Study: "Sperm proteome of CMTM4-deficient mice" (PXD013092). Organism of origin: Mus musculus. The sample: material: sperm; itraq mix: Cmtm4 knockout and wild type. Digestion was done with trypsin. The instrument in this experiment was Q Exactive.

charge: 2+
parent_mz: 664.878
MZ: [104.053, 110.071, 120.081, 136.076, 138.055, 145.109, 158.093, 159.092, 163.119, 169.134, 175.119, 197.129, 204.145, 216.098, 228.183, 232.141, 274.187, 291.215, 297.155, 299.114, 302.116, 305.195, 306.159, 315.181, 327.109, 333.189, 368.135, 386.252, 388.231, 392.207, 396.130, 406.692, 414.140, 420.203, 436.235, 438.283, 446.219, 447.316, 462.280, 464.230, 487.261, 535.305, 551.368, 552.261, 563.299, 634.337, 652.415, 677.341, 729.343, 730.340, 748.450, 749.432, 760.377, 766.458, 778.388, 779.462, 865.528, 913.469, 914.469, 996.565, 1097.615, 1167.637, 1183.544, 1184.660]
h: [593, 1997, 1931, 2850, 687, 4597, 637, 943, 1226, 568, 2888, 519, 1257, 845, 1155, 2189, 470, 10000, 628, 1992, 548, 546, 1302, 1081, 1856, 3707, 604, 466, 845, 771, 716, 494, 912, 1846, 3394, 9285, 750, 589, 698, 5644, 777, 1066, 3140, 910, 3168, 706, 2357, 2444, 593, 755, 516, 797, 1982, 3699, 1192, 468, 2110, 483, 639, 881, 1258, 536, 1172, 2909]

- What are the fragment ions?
  104.05 = imm(M) | 120.08 = imm(F) | 145.11 = cleaved tag | 204.15 = a1 | 216.10 = internal NT | 232.14 = b1 | 274.19 = y1-NH3 | 291.22 = y1 | 305.20 = a2 | 315.18 = b2-H2O | 333.19 = b2 | 436.24 = a3 | 438.28 = y2 | 446.22 = b3-H2O | 464.23 = b3 | 535.31 = a4 | 551.37 = y3 | 563.30 = b4 | 652.42 = y4 | 677.34 = b5 | 748.45 = y5-H2O | 749.43 = y5-NH3 | 760.38 = b6-H2O | 766.46 = y5 | 778.39 = b6 | 865.53 = y6 | 996.57 = y7 | 1097.62 = y8

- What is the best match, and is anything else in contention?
  [iTRAQ4plex]-STMVNTLFK[iTRAQ4plex] (very high)

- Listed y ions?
  y1, y2, y3, y4, y5, y6, y7 and y8.

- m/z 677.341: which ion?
  The peak at m/z 677.341 comes from b5, that is, the first 5 residues (STMVN), charge 1+.

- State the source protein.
  Septin-9 (Septin12, A0A2R8VJU7), residues 61 to 69.